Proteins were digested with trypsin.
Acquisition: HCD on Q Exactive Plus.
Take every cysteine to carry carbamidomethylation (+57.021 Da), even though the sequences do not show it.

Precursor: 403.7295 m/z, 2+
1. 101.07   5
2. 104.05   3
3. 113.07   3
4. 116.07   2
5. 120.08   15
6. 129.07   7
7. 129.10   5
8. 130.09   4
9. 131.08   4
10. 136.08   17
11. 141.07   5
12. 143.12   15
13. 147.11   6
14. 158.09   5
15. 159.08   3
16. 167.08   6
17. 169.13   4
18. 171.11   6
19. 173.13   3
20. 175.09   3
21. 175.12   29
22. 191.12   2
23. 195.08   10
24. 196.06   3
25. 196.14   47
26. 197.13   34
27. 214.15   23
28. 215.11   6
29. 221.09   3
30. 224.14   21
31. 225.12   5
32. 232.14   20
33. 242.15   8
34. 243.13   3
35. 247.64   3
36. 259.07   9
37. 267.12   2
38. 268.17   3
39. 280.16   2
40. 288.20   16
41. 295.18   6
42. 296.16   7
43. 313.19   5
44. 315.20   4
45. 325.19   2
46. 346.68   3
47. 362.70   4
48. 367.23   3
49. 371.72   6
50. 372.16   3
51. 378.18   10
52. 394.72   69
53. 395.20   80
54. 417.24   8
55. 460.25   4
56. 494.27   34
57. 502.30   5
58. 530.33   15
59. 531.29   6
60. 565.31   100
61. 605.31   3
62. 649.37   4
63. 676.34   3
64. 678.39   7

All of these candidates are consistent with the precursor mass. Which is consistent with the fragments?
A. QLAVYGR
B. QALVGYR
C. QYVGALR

QLAVYGR, choice A.

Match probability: 99%
What each peak is:
175.12: y1 +R
232.14: y2 +G
395.20: y3 +Y
494.27: y4 +V
247.64: y4^2+
565.31: y5 +A
678.39: y6 +L
242.15: b2 +QL
313.19: b3 +A
158.09: y1-NH3
215.11: y2-NH3
378.18: y3-NH3
224.14: b2-H2O
225.12: b2-NH3
295.18: b3-H2O
296.16: b3-NH3
101.07: a1
214.15: a2
394.72: prec-H2O^2+
143.12: int(AV-CO)
171.11: int(AV)
221.09: int(YG)
136.08: imm. Y